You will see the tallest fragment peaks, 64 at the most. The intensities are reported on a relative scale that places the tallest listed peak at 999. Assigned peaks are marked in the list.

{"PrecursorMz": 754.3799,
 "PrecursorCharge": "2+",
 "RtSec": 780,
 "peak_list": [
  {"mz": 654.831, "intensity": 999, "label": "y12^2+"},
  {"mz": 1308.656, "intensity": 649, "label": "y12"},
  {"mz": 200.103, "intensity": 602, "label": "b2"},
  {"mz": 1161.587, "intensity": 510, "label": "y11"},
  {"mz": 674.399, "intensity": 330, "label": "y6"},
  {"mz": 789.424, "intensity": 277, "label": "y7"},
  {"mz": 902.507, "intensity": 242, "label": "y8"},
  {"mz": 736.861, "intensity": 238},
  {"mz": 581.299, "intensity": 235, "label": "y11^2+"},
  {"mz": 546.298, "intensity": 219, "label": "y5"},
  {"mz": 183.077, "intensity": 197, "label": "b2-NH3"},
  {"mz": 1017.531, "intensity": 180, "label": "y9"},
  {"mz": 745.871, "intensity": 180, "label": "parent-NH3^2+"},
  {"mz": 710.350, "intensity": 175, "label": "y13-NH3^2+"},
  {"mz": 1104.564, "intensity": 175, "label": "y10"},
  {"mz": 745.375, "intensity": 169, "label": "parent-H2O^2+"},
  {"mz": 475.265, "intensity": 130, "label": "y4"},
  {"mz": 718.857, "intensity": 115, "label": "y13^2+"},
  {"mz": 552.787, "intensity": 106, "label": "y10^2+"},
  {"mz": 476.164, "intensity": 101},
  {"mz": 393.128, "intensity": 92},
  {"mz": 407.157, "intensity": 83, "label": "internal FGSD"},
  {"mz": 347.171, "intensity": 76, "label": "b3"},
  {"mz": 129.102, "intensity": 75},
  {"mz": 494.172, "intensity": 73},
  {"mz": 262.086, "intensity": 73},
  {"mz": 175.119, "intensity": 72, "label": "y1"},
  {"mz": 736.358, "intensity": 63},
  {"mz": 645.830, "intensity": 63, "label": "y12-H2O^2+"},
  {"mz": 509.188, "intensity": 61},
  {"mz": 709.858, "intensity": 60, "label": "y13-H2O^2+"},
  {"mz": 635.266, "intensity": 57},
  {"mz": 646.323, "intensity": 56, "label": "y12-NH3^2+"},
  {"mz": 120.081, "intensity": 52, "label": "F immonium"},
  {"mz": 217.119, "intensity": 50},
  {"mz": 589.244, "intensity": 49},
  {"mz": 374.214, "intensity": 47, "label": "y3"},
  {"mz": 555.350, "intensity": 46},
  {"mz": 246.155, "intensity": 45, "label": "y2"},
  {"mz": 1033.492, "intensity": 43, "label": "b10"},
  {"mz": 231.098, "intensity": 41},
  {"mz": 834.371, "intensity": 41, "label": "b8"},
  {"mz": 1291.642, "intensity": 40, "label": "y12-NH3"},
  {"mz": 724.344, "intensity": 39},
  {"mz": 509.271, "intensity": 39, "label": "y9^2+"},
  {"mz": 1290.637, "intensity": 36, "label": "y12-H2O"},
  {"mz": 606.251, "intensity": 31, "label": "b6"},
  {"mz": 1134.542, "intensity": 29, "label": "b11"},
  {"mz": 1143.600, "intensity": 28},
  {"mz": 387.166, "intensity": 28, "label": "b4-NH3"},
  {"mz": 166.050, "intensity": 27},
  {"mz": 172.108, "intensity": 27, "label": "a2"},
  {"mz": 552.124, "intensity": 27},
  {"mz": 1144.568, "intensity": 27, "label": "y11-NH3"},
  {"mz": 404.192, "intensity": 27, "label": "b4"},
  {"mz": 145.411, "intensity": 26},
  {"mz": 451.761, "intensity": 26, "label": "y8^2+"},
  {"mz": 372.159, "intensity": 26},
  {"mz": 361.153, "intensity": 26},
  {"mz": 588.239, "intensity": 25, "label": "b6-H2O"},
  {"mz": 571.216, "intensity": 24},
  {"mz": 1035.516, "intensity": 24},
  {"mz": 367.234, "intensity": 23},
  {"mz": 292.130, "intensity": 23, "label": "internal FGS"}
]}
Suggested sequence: AQFGSDLDKATQAR
Chance of being right: 0.99
Close rivals: nothing close
Cleavages seen: 13 of 13
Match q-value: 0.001
Observed mass: 1506.745 Da
Peptide ends: one end was not made by the enzyme
Order not shown by the fragments: none

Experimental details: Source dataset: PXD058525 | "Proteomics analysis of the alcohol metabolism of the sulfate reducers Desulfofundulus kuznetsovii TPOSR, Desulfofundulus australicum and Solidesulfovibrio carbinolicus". Experimental condition: organism: Desulfofundulus kuznetsovii; strain: TPOSR; material: cells; genotype: wild type; treatment: electron donor: lactate (control); dose: 20 mM; time: mid-exponential phase; setting: 55 °C. The digest was prepared with trypsin. Fragmentation by HCD; spectra measured on Orbitrap Exploris 480.